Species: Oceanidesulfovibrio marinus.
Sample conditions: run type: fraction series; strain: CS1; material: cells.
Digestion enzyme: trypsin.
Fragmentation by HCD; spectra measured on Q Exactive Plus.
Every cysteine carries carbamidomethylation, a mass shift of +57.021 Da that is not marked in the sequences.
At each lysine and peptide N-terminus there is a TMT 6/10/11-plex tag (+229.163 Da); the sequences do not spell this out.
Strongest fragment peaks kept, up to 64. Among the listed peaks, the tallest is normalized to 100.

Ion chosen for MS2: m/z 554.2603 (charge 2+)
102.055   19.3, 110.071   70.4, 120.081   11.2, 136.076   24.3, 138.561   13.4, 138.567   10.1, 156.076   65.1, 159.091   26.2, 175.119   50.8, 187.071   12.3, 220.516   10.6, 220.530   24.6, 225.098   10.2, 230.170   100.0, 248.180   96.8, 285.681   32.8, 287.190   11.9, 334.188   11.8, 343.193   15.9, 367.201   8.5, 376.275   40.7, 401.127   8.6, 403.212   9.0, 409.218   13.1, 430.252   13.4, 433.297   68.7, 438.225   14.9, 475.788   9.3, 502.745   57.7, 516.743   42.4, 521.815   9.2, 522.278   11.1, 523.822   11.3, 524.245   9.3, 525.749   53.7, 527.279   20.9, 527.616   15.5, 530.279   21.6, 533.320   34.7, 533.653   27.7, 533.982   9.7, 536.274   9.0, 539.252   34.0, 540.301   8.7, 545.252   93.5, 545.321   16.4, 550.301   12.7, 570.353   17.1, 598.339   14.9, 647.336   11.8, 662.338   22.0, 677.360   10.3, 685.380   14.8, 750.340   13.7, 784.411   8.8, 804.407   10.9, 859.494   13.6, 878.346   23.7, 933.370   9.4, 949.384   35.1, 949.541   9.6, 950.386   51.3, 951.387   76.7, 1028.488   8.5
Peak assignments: no ion series assigned
Peptide matches: unknown
Measured neutral mass: 1106.506 Da